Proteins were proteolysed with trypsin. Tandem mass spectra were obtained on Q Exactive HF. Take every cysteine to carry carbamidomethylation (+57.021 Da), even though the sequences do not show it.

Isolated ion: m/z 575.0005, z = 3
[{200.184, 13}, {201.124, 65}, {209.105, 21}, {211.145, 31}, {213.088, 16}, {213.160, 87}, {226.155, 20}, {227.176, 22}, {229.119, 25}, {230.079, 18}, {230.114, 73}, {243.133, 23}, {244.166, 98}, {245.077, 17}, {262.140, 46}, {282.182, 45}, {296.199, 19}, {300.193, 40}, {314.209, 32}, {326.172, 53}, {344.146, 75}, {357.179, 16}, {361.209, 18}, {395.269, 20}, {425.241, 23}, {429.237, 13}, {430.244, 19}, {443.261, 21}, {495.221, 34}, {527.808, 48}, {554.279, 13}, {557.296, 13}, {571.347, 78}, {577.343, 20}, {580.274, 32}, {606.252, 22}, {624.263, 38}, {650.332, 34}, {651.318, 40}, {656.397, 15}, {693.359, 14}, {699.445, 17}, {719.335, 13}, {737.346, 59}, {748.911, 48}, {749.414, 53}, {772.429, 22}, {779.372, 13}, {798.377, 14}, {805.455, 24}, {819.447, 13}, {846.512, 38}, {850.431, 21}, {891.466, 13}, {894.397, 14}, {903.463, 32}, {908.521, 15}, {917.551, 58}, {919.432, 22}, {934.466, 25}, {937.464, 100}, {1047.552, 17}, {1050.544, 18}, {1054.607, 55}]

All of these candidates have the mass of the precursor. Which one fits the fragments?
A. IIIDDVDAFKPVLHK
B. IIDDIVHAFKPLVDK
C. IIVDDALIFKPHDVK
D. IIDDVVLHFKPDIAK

Choose B, IIDDIVHAFKPLVDK.

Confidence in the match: 99%
Interpreted peaks: 227.176 -> b2; 262.140 -> y2; 314.209 -> a3; 344.146 -> internal-IDD; 361.209 -> y3; 425.241 -> internal-PLVD; 527.808 -> y9^2; 571.347 -> y5; 577.343 -> y10^2; 699.445 -> y6; 748.911 -> y13^2; 749.414 -> y13^2 iso1; 805.455 -> y14^2; 846.512 -> y7; 917.551 -> y8; 1054.607 -> y9